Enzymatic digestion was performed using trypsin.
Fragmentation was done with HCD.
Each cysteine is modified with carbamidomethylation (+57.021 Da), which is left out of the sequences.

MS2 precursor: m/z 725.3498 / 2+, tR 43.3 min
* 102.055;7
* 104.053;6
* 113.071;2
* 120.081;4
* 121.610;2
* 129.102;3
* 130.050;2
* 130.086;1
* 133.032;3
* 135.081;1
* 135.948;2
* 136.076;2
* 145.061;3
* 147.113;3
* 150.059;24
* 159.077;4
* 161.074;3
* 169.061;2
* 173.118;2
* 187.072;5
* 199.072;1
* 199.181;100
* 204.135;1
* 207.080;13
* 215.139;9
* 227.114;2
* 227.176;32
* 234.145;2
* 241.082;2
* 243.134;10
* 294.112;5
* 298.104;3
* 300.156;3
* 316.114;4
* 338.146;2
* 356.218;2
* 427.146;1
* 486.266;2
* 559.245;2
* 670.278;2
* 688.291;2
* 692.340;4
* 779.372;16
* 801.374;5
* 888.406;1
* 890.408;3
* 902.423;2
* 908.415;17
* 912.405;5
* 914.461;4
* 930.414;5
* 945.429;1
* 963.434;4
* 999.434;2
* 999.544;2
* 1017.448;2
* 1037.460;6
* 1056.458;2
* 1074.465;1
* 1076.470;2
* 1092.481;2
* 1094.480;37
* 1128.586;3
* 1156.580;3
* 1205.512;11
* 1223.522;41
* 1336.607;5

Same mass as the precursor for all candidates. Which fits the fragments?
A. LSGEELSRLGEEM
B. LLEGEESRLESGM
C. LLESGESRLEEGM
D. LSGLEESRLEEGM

B, which is LLEGEESRLESGM.

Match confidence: 99%
Fragment assignments:
- 102.055: imm. E
- 104.053: imm. M
- 145.061: internal SG
- 150.059: y1
- 159.077: internal EG-CO
- 169.061: internal EG-H2O
- 187.072: internal EG
- 199.181: a2
- 207.080: y2
- 215.139: internal LE-CO
- 227.176: b2
- 243.134: internal LE
- 294.112: y3
- 298.104: internal EGE-H2O
- 300.156: internal LEG
- 316.114: internal EGE
- 356.218: b3
- 486.266: internal ESRL
- 692.340: y6
- 779.372: y7
- 890.408: y8-H2O
- 908.415: y8
- 914.461: b8
- 1037.460: y9
- 1076.470: y10-H2O
- 1094.480: y10
- 1128.586: a10
- 1156.580: b10
- 1205.512: y11-H2O
- 1223.522: y11
- 1336.607: y12